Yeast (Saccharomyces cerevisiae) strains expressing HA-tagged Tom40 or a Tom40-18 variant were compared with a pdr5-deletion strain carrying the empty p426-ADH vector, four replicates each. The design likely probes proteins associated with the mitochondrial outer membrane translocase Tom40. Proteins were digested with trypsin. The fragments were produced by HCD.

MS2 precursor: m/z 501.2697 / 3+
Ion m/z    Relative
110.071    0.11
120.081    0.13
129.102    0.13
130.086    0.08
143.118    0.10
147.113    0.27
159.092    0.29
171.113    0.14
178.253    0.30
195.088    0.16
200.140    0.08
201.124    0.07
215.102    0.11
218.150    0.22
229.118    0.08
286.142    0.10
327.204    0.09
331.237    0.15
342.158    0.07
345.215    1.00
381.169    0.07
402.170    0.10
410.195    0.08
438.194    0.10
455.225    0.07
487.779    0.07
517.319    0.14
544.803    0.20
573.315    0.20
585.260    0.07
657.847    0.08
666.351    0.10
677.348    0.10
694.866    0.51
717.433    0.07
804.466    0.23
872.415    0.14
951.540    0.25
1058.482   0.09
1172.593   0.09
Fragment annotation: 110.071: imm H; 120.081: imm F; 129.102: y1-H2O; 130.086: y1-NH3; 143.118: a2; 147.113: y1; 159.092: imm W; 171.113: b2; 195.088: int(GH); 200.140: y2-H2O; 201.124: y2-NH3; 218.150: y2; 331.237: y3; 342.158: int(GHF); 381.169: int(WGH); 438.194: int(GWGH); 517.319: y4; 544.803: y9^2+; 573.315: y10^2+; 657.847: y11-NH3^2+; 666.351: y11^2+; 694.866: y12^2+; 717.433: y6; 804.466: y7; 951.540: y8
Best hit: LGWGHFSTVWLAK
Reliability: very strong
Elemental formula: C74H104N18O16
Precursor mass error: -0.3 ppm
Bonds covered: 11 of 12
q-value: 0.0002
Precursor neutral mass: 1500.787 Da
Residues the ladder does not order: T8-V9